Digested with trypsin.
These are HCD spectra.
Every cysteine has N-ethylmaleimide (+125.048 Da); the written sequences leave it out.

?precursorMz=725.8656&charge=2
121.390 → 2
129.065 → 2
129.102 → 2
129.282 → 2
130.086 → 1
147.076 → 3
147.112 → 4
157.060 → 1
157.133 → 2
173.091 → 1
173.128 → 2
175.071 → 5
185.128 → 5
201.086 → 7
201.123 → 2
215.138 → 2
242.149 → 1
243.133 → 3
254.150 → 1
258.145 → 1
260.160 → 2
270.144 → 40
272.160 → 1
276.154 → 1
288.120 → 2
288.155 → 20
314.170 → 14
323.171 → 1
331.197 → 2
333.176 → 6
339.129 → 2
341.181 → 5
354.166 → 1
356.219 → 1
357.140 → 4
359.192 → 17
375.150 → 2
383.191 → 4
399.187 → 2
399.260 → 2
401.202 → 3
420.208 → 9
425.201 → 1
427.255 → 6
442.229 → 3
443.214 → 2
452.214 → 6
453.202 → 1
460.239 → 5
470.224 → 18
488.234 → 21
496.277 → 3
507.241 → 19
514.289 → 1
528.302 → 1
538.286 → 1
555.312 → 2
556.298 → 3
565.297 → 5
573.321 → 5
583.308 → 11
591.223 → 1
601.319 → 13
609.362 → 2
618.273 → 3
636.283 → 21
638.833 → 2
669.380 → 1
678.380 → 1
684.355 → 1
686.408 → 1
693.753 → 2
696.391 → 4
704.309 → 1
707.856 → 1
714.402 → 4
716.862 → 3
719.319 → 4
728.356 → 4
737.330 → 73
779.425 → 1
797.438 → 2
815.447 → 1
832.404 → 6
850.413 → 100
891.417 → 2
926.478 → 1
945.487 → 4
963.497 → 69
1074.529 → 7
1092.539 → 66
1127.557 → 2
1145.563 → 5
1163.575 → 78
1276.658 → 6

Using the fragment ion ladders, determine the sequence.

With m/z 725.8656 and charge 2+, the precursor has a neutral mass of 1449.717 Da.

y series from the C-terminal end, starting value H2O + H+ (19.018):
y1 147.112: +128.094 = K
y2 276.154: +129.042 = E
y3 333.176: +57.022 = G
y4 420.208: +87.032 = S
y5 507.241: +87.033 = S
y6 636.283: +129.042 = E
y7 737.330: +101.047 = T
y8 850.413: +113.083 = L/I
y9 963.497: +113.084 = L/I
y10 1092.539: +129.042 = tentatively E
y11 1163.575: +71.036 = A
y12 1276.658: +113.083 = L/I
Interval from the last y ion to the full peptide (MH+): 174.07 = tentatively S + S

b fragments, read from the N-terminus, starting with one proton (1.007):
b2 175.071: +174.064 = tentatively S + S
b3 288.155: +113.084 = L/I
b4 359.192: +71.037 = A
b5 488.234: +129.042 = tentatively E
b6 601.319: +113.085 = L/I
b7 714.402: +113.083 = L/I
b8 815.447: +101.045 = T

From these steps alone: [174.064]LA[129.042]LLTESSGEK. L = Leu or Ile.

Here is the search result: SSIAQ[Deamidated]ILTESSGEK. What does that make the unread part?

The gap of 174.064 is SS, calculated 174.064.
The gap of 129.042 is Q[Deamidated], calculated 129.043.
Peptide mass: 1449.720 Da (calculated).

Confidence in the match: firm, 99%
Fragment ions: y1-H2O at 129.102; y1-NH3 at 130.086; a2 at 147.076; y1 at 147.112; b2-H2O at 157.060; IA-CO internal at 157.133; AQ[Deamidated]-CO internal at 173.091; SI-CO internal at 173.128; b2 at 175.071; IA internal at 185.128; AQ[Deamidated] internal at 201.086; SI internal at 201.123; LT internal at 215.138; Q[Deamidated]I internal at 243.133; SIA-H2O internal at 254.150; y2-H2O at 258.145; a3 at 260.160; b3-H2O at 270.144; SIA internal at 272.160; y2 at 276.154; b3 at 288.155; IAQ[Deamidated] internal at 314.170; a4 at 331.197; y3 at 333.176; b4-H2O at 341.181; Q[Deamidated]IL internal at 356.219; b4 at 359.192; SIAQ[Deamidated] internal at 401.202; y4 at 420.208; IAQ[Deamidated]I internal at 427.255; a5 at 460.239; b5-H2O at 470.224; b5 at 488.234; y5 at 507.241; a6 at 573.321; b6-H2O at 583.308; b6 at 601.319; y6-H2O at 618.273; y6 at 636.283; y12++ at 638.833; a7 at 686.408; b7-H2O at 696.391; b7 at 714.402; parent-H2O++ at 716.862; y7-H2O at 719.319; y7 at 737.330; b8-H2O at 797.438; b8 at 815.447; y8-H2O at 832.404; y8 at 850.413; b9-H2O at 926.478; y9-H2O at 945.487; y9 at 963.497; y10-H2O at 1074.529; y10 at 1092.539; y11-H2O at 1145.563; y11 at 1163.575; y12 at 1276.658